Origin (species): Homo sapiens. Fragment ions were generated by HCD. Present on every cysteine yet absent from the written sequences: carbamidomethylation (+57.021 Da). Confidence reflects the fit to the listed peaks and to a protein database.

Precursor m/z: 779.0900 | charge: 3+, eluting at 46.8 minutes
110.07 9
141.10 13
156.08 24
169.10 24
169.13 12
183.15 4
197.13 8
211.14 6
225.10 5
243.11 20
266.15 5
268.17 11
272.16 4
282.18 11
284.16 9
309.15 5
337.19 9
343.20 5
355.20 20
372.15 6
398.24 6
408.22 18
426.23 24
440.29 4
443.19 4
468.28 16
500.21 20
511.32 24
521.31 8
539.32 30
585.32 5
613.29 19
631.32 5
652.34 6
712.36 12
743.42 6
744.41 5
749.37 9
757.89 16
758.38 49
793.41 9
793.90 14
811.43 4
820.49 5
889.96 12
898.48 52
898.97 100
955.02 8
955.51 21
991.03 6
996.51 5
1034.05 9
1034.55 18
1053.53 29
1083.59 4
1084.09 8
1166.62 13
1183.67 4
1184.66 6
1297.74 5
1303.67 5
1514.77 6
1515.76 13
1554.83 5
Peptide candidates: {"APVSALPLAPN[+0.9840]HLGGGAVVLGAESH": "90%", "APVSALPLAPNHLGGGAVVLGAESH at M+1": "10%"}
Formula: C104H167N29O32 | Monoisotopic mass: 2334.2332 Da | Precursor mass error: +6.4 ppm | Observed mass: 2334.248 Da
Explained peaks, assuming the first: [(898.97, "y19 2+"), (758.38, "y16 2+"), (539.32, "b6"), (1053.53, "y12"), (169.10, "b2"), (426.23, "b5"), (156.08, "y1"), (511.32, "a6"), (955.51, "y20 2+"), (355.20, "b4"), (243.11, "y2"), (500.21, "y5"), (613.29, "y6"), (408.22, "b5-H2O"), (1034.55, "y22 2+"), (468.28, "int(PVSAL)"), (793.90, "y17 2+"), (1166.62, "y13"), (141.10, "a2"), (1515.76, "y16"), (712.36, "y7"), (889.96, "y19-H2O 2+"), (169.13, "int(PV-CO)"), (268.17, "b3"), (282.18, "int(ALP)"), (110.07, "immonium H"), (337.19, "b4-H2O"), (284.16, "int(PVS)"), (1084.09, "y23 2+"), (521.31, "b6-H2O"), (197.13, "int(PV)"), (372.15, "y3"), (398.24, "a5"), (652.34, "y14 2+"), (211.14, "int(LP)"), (991.03, "y21 2+"), (225.10, "y2-H2O"), (266.15, "int(PVS-H2O)"), (820.49, "b9"), (1303.67, "y14"), (996.51, "y11"), (631.32, "int(PLAPN[+0.9840]H)"), (585.32, "b12 2+"), (811.43, "y8"), (272.16, "int(SAL)"), (443.19, "y4"), (183.15, "int(LP-CO)")]